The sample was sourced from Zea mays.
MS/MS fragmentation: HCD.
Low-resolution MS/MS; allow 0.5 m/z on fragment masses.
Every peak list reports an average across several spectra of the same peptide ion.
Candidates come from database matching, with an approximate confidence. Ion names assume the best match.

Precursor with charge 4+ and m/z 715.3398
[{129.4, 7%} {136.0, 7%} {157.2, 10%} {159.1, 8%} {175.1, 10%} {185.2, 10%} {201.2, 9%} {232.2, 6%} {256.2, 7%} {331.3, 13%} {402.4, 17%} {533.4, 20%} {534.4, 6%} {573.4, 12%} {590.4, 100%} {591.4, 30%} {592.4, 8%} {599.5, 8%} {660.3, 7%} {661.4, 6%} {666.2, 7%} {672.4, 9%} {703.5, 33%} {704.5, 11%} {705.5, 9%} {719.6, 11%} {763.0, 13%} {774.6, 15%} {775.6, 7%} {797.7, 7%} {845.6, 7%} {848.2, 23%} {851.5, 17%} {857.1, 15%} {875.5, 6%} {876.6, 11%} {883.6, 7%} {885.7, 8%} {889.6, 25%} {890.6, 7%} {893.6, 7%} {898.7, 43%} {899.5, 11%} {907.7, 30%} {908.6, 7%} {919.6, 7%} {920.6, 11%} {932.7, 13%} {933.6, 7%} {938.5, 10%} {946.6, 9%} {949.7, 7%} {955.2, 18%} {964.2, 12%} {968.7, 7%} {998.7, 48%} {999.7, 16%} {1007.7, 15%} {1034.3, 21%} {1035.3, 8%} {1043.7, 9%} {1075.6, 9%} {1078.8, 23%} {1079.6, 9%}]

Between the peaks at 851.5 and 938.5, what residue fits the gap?
The two peaks differ by 87.0; this matches serine (S), residue mass 87.0.

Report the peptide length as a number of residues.
Length: 28 residues.

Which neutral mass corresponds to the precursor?
2857.330 Da. Working: subtract the proton mass 1.00728 from the m/z, then multiply by 4.

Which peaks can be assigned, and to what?
175.1: y1 | 232.2: y2 | 331.3: y3 | 402.4: y4 | 533.4: y5 | 590.4: y6 | 703.5: y7 | 774.6: y8 | 845.6: y9 | 932.7: y10 | 851.5: b7 | 938.5: b8 | 857.1: b16^2 | 907.7: b17^2 | 964.2: b18^2 | 1007.7: b19^2 | 672.4: b19^3 | 1078.8: b21^2 | 876.6: b26^3 | 157.2: y1-18 | 848.2: b16-18^2 | 898.7: b17-18^2 | 955.2: b18-18^2 | 998.7: b19-18^2 | 1034.3: b20-18^2 | 719.6: b13^2 or b21^3 | 763.0: b14^2 or y23^3 | 136.0: Imm-Y | 534.4: y5 iso1 | 591.4: y6 iso1 | 704.5: y7 iso1 | 775.6: y8 iso1 | 933.6: y10 iso1

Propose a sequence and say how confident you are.
RAESEYDSFGTGHSSTTISAALGMAVGR
ID confidence: secure, 99%